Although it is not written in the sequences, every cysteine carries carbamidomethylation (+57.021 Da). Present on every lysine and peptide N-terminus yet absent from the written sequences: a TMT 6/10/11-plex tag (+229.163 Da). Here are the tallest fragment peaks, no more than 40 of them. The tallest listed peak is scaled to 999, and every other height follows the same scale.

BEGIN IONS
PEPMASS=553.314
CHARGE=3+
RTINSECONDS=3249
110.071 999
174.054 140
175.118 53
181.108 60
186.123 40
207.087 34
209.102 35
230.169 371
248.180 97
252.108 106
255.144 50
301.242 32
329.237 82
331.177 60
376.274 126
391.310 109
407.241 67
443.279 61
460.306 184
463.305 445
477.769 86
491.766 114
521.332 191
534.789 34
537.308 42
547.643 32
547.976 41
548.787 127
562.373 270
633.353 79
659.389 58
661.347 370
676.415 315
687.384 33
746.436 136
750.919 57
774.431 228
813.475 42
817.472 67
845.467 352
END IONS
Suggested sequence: VNW(+31.99)LAHNVSK
How sure: 0.90
Molecular formula: C69[13C]8H122N18[15N]2O20; Calculated mass: 1656.9353 Da; Share of listed intensity explained: 79%; Bonds covered: 9 of 9; Order not fixed by the main ion series: none
Assigned peaks:
376.27,y1
463.31,y2
562.37,y3
676.42,y4
813.48,y5
407.24,y5^2
329.24,b1
443.28,b2
661.35,b3
774.43,b4
845.47,b5
491.77,b6^2
548.79,b7^2
659.39,y4-NH3
301.24,a1
633.35,a3
746.44,a4
817.47,a5
547.64,parent-NH3^3
181.11,int(AH-CO)
209.10,int(AH)
252.11,int(HN)
110.07,imm H
230.17,intact tag
547.98,parent-NH3^3 M+1

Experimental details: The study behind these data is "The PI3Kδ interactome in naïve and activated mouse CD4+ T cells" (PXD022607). Sample source (organism): Mus musculus. Experimental condition: material: CD4+ T cell blasts; extract: streptavidin affinity purification; mixed: p110δ-AviTag vs control pull-down, unstimulated vs TCR-stimulated. The digestion used trypsin. Run on Q Exactive Plus, fragmented with HCD.